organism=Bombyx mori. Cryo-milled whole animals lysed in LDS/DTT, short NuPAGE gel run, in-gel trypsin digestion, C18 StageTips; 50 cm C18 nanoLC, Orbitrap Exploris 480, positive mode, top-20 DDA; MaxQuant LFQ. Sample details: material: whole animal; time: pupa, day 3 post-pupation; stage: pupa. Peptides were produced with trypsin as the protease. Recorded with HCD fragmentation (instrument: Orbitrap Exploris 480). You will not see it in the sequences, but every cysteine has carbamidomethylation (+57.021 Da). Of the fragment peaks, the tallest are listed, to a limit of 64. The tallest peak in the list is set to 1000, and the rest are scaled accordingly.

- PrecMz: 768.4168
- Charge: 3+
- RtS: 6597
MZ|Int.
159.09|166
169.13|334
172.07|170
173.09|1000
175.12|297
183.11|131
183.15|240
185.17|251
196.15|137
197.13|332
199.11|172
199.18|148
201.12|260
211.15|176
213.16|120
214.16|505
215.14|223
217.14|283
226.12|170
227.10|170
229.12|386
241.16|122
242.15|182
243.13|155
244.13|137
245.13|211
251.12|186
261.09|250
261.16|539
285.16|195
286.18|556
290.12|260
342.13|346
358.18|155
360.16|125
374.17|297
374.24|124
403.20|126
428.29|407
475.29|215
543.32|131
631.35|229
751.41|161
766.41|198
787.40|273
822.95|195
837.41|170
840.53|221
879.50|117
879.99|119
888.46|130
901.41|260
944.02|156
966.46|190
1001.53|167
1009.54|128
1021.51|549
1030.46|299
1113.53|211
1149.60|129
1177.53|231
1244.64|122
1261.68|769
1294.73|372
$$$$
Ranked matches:
  TALMELLGNVPEKDFAVTINK, 0.99
Mods: none
Monoisotopic mass: 2302.2243 Da
Protein: DNA repair protein RAD50 (A0A8R2LWW5)
Organism: Bombyx mori
Measured neutral mass: 2302.229 Da
What each peak is:
* 261.16 = y2 +NK
* 374.24 = y3 +I
* 475.29 = y4 +T
* 1261.68 = y11
* 631.35 = y11(2+)
* 766.41 = y14(2+) +GNV
* 822.95 = y15(2+) +L
* 879.50 = y16(2+) +L
* 944.02 = y17(2+) +E
* 1009.54 = y18(2+) +M
* 173.09 = b2 +TA
* 286.18 = b3 +L
* 244.13 = y2-NH3
* 285.16 = internal-LGN
* 374.17 = internal-LME